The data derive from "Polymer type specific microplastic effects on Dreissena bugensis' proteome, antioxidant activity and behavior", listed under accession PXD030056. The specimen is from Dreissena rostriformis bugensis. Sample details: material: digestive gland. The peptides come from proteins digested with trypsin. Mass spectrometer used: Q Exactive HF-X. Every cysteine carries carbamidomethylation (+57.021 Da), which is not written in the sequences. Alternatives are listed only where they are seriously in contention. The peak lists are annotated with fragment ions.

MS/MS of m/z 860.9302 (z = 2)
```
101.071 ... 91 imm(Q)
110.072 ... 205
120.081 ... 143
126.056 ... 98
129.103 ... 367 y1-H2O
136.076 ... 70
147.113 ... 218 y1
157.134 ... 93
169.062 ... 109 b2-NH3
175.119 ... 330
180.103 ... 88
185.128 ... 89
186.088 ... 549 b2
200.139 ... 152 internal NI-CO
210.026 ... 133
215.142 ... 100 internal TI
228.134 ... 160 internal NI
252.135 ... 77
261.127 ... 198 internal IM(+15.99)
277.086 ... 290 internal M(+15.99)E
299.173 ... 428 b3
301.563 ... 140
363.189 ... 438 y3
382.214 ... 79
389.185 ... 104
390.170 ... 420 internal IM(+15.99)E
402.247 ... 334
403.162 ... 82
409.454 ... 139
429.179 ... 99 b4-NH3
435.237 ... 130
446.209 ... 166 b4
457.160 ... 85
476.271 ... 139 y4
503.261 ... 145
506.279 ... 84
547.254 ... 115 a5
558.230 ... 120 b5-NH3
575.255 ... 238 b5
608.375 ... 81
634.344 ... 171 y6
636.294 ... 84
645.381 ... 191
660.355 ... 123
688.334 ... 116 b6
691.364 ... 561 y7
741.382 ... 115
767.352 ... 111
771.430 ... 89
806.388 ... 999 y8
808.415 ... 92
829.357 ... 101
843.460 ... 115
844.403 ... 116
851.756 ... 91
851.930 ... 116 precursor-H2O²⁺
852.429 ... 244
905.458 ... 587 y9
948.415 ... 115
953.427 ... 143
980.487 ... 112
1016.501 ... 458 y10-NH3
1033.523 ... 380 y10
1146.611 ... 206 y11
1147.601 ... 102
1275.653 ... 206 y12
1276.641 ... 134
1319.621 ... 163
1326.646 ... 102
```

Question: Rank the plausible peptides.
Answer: ANIM(+15.99)EIQVN(+0.98)GGTISEK
Probability: 90%

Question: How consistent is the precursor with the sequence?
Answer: That is an error of +6.3 ppm, since the calculated m/z is 860.9247.